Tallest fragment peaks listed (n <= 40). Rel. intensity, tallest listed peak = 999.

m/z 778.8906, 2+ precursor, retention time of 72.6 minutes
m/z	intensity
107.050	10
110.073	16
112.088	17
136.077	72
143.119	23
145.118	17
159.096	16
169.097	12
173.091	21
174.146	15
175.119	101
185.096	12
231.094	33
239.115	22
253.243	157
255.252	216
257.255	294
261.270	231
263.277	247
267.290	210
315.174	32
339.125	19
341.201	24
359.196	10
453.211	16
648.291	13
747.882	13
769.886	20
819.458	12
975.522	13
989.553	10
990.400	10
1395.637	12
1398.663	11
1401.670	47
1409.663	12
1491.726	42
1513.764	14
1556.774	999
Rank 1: [TMTpro]-GVQTEGLDYDR
Confidence: low, 50%
Close rivals: none in contention
Precursor neutral mass: 1555.767 Da
Peak identities:
107.050	10	unassigned
110.073	16	unassigned
112.088	17	immonium R-NH3
136.077	72	immonium Y
143.119	23	unassigned
145.118	17	unassigned
159.096	16	unassigned
169.097	12	unassigned
173.091	21	unassigned
174.146	15	unassigned
175.119	101	y1
185.096	12	unassigned
231.094	33	unassigned
239.115	22	unassigned
253.243	157	unassigned
255.252	216	unassigned
257.255	294	unassigned
261.270	231	unassigned
263.277	247	unassigned
267.290	210	unassigned
315.174	32	unassigned
339.125	19	unassigned
341.201	24	unassigned
359.196	10	unassigned
453.211	16	y3
648.291	13	unassigned
747.882	13	unassigned
769.886	20	prec-H2O²⁺
819.458	12	b5
975.522	13	unassigned
989.553	10	b7
990.400	10	unassigned
1395.637	12	unassigned
1398.663	11	unassigned
1401.670	47	unassigned
1409.663	12	unassigned
1491.726	42	unassigned
1513.764	14	unassigned
1556.774	999	unassigned

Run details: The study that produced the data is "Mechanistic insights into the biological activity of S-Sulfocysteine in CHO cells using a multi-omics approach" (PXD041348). organism=Cricetulus griseus. Protease: trypsin. Run on timsTOF Pro.